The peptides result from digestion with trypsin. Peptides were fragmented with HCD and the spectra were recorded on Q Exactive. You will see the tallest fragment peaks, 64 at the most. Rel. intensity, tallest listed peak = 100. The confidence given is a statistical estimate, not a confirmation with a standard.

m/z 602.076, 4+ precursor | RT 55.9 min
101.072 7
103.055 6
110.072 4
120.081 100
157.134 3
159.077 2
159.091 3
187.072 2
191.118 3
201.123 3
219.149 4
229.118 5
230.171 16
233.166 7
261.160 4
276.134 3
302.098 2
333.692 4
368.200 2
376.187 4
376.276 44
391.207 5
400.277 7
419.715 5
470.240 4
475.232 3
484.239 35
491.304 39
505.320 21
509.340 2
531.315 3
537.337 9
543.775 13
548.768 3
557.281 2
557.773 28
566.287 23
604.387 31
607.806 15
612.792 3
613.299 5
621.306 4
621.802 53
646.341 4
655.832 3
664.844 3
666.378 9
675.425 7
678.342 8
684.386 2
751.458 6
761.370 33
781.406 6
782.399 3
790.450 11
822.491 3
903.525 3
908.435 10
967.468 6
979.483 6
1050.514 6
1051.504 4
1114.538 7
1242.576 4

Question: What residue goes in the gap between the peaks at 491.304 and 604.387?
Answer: Difference 113.083, in line with leucine or isoleucine (L/I) (residue mass 113.084).

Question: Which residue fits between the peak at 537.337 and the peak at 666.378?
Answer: The peaks are 129.041 apart, matching glutamate (E) with residue mass 129.043.

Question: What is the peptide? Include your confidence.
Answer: [+229.1629]-IGHEN[+0.9840]GEFQIFLDALDK[+229.1629]
Conf.: 99%

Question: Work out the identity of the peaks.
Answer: 120.081 F immonium; 621.802 b9++; 376.276 y1; 491.304 y2; 484.239 b7++; 604.387 y3; 557.773 b8++; 230.171 cleaved tag; 790.450 y5; 666.378 b4; 537.337 b3; 678.342 b10++; 101.072 Q immonium; 400.277 b2; 1114.538 b8; 233.166 internal-IF-CO; 675.425 y4; 781.406 b5; 967.468 b7; 229.118 internal-LD; 391.207 b5++; 419.715 b6++; 110.072 H immonium; 261.160 internal-IF; 376.187 internal-FLD; 333.692 b4++; 612.792 b9-H2O++; 276.134 internal-FQ; 201.123 internal-LD-CO; 475.232 b7-H2O++; 548.768 b8-H2O++; 509.340 a3; 302.098 internal-EN[+0.9840]G; 159.077 internal-GE-CO; 187.072 internal-GE